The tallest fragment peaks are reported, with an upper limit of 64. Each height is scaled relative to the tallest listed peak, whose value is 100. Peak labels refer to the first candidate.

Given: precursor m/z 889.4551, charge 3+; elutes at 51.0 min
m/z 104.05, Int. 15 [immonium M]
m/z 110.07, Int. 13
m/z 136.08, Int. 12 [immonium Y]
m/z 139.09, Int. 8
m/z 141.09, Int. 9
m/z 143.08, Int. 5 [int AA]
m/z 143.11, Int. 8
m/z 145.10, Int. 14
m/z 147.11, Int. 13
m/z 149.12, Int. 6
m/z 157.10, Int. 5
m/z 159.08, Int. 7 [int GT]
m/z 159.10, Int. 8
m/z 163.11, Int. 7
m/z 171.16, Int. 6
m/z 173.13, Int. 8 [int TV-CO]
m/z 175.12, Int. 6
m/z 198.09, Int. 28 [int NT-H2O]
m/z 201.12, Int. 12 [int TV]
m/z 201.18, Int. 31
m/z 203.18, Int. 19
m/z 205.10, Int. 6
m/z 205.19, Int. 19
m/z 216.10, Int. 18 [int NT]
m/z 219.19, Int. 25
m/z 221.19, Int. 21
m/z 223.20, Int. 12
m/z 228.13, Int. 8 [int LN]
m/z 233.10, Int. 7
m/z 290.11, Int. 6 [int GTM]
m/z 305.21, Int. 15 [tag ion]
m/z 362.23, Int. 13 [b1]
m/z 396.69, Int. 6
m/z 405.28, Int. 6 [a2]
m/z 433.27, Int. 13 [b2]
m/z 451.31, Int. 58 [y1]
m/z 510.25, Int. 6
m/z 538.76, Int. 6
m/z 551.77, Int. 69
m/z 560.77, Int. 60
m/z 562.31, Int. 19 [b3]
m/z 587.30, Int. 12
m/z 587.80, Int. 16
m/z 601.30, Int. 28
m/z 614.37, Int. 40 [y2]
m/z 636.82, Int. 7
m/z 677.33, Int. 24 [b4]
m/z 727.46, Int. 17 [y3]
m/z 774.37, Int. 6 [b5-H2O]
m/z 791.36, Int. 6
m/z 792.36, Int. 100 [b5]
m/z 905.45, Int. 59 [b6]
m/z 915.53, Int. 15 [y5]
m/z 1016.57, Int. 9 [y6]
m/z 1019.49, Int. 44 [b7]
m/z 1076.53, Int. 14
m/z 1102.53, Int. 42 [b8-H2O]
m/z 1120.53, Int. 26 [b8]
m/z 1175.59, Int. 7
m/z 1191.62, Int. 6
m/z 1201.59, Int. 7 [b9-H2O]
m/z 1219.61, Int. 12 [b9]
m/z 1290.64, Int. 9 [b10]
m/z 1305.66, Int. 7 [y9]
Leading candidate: (itraq8)-GAEDDLNTVAAGTMTGMLYK(itraq8) - firm
PTMs: an iTRAQ 8-plex tag on the N-terminus and an iTRAQ 8-plex tag on K20
Precursor error: -4.4 ppm
Matched intensity: 58%
Cleavages seen: 16 of 19
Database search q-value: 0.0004
Residues the ladder does not order: G12-M14, G16-M17

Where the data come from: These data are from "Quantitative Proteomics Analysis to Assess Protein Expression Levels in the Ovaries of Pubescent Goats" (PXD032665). Organism(s): Capra hircus. Sample details: strain: Anhui white goat; material: ovary; itraq mix: prepubertal and pubertal ovaries. Peptides were generated by digestion with trypsin. Acquired on Q Exactive HF.